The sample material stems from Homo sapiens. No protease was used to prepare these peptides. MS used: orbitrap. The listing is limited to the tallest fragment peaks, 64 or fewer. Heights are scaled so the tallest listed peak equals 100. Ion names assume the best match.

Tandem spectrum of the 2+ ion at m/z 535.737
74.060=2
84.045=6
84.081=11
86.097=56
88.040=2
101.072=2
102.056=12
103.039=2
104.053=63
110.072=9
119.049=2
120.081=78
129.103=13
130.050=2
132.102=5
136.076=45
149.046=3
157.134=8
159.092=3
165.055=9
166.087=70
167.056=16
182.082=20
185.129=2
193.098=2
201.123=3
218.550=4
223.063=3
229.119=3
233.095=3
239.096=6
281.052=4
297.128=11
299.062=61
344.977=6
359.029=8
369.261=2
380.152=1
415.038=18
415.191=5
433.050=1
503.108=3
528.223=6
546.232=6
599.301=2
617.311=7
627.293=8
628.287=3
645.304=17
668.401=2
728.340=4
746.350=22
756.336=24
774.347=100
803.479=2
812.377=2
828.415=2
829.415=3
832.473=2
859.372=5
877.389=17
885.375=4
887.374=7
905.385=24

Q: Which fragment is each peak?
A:
- y_1, 166.087
- y_2, 297.128
- y_6, 812.377
- b_3, 415.191
- b_4, 546.232
- b_5, 645.304
- b_6, 774.347
- b_7, 905.385
- b_4-18, 528.223
- b_5-18, 627.293
- b_5-17, 628.287
- b_6-18, 756.336
- b_7-18, 887.374
- a_1, 102.056
- a_5, 617.311
- a_6, 746.350
- a_7, 877.389
- internal-VE-28, 201.123
- internal-VE, 229.119
- imm. E-18, 84.045
- imm. M, 104.053
- imm. F, 120.081

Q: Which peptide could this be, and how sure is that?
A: EERMVEMF
Reliability: 0.99

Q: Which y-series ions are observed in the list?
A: y1, y2 and y6.

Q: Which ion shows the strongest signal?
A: At m/z 774.347: b_6, corresponding to the first 6 residues (EERMVE), charge 1+.

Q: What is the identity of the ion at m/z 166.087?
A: Ion: y_1. m/z: 166.087. Corresponds to the last residue (F), charge 1+.

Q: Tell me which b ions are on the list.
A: b3, b4, b5, b6 and b7.